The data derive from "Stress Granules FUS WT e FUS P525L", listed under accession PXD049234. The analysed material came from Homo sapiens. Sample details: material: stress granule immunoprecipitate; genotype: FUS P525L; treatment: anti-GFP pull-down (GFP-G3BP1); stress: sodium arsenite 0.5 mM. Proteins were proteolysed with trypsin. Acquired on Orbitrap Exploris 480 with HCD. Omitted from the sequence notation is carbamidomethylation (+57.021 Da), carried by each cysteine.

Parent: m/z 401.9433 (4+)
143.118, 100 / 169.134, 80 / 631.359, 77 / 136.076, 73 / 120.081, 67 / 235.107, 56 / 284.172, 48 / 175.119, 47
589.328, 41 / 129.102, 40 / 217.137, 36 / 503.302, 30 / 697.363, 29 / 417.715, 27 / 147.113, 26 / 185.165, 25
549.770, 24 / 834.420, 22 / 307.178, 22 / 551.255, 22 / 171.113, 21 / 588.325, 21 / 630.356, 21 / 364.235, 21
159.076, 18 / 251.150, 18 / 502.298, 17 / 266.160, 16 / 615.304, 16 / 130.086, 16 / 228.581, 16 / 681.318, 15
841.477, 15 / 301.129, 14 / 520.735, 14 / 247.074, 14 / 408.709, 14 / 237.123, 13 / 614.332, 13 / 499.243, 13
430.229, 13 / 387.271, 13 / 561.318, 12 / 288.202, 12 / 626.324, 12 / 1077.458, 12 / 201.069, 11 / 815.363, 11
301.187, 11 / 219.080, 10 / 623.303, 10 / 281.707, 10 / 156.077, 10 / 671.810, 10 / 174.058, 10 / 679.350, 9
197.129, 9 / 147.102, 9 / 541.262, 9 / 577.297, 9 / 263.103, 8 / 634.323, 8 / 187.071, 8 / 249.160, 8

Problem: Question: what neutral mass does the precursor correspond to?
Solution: It comes to 1603.744 Da, via (m/z − 1.00728) × 4.

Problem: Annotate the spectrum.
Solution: 147.113 -> y1; 284.172 -> y2; 626.324 -> y5; 697.363 -> y6; 834.420 -> y7; 417.715 -> y7^2; 499.243 -> y8^2; 549.770 -> y9^2; 623.303 -> y10^2; 129.102 -> y1-18; 130.086 -> y1-17; 266.160 -> y2-18; 679.350 -> y6-18; 408.709 -> y7-18^2; 541.262 -> y9-17^2; 671.810 -> y11-18^2; 217.137 -> a2; 120.081 -> imm. F; 136.076 -> imm. Y

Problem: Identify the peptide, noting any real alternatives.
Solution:
* LMDFTYHANIDHK, probability 99%

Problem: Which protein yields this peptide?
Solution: Zinc finger CCCH domain-containing protein 7A (ZC3H7A, Q8IWR0), residues 457 to 469.

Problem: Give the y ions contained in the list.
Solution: y1, y2, y5, y6, y7, y8, y9 and y10.

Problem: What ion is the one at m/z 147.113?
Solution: Ion y1 is the peak at m/z 147.113: the last residue (K), charge 1+.